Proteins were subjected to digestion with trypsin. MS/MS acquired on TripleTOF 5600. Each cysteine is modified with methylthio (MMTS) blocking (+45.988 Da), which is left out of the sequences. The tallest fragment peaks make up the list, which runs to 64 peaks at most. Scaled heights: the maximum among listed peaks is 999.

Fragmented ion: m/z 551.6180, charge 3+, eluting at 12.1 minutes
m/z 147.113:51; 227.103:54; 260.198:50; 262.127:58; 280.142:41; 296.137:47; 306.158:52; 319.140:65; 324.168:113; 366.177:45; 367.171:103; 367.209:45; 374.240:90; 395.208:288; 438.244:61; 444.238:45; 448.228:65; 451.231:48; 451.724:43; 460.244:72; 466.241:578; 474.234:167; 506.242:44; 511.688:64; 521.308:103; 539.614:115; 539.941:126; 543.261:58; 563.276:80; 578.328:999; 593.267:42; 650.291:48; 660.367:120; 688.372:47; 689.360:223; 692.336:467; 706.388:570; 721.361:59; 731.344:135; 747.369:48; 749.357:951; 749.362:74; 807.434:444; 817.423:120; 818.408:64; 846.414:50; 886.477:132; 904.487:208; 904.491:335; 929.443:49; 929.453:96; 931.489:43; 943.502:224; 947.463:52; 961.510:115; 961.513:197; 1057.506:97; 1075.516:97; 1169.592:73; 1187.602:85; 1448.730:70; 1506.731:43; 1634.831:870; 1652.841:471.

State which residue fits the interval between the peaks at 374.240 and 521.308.
Delta = 147.068; match: phenylalanine (F) (residue mass 147.068).

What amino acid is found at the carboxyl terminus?
K, that is, lysine.

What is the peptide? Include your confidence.
  VSHAAPEGPTQGFNIK - 0.99

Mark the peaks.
{"y1": 147.113, "internal-PE": 227.103, "y2": 260.198, "internal-HAA": 280.142, "internal-SHA": 296.137, "b3-H2O": 306.158, "internal-GFN": 319.140, "b3": 324.168, "b8-H2O++": 366.177, "internal-SHAA": 367.171, "a4": 367.209, "y3": 374.240, "b4": 395.208, "a5": 438.244, "y8-NH3++": 444.238, "b5-H2O": 448.228, "b5": 466.241, "b10++": 474.234, "y4": 521.308, "y5": 578.328, "y6-NH3": 689.360, "b7": 692.336, "y6": 706.388, "a8": 721.361, "b8-H2O": 731.344, "b8": 749.357, "y7": 807.434, "b9": 846.414, "y8-H2O": 886.477, "y8": 904.487, "b10-H2O": 929.443, "y9-H2O": 943.502, "b10": 947.463, "y9": 961.510, "b11-H2O": 1057.506, "b11": 1075.516, "y11-H2O": 1169.592, "y11": 1187.602, "y14-H2O": 1448.730, "b15": 1506.731, "precursor": 1652.841}

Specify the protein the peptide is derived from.
ADP-ribosylation factor, putative (Tb06.4F7.880, Q585W3), residues 45 to 60.

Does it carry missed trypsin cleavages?
No site was missed.